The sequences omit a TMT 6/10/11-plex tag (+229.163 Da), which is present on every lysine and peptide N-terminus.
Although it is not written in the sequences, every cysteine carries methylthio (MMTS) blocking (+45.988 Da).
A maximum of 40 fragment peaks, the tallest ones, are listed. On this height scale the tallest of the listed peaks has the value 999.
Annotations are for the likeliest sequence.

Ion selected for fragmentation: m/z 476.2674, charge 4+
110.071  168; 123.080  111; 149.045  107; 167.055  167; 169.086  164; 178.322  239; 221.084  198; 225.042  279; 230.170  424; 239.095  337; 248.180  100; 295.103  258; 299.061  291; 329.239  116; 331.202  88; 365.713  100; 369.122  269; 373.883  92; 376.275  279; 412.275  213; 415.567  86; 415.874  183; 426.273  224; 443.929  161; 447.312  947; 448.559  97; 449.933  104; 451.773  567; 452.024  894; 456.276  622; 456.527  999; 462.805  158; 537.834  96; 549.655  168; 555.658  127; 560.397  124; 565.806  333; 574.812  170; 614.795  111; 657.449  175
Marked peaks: 376.275 (y1 +K); 447.312 (y2 +A); 560.397 (y3 +L); 657.449 (y4 +P); 537.834 (y7(2+) +FRN); 331.202 (b4(2+)); 415.874 (b8(3+)); 365.713 (b5-H3PO4(2+)); 614.795 (b8-NH3(2+)); 451.773 (precursor-H3PO4(4+)); 230.170 (cleaved tag); 452.024 (precursor-H3PO4(4+) isotope)
Interpretation: FAGRS(+79.97)FRNPLAK
Estimated confidence: almost certain, 99%
Modified residues: phosphorylation on S5
Chemical formula: C78[13C]8H139N22[15N]2O22P
Monoisotopic mass: 1901.0442 Da
Share of listed intensity explained: 39%
Bond coverage: 6 of 11
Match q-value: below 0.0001
Protein's organism: Mus musculus
Observed mass: 1901.040 Da
Order taken from the database: F1-R4, F6-N8

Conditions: Taxonomy: Mus musculus. Sample conditions: strain: C57BL/6J; material: quadriceps muscle; extract: TiO2 phosphopeptide enrichment (acetyl-lysine flow-through); sex: female; mixed groups: young, aged, aged + Corylin, pooled reference. Digestion: trypsin. Note that the instrument was Orbitrap Fusion Lumos.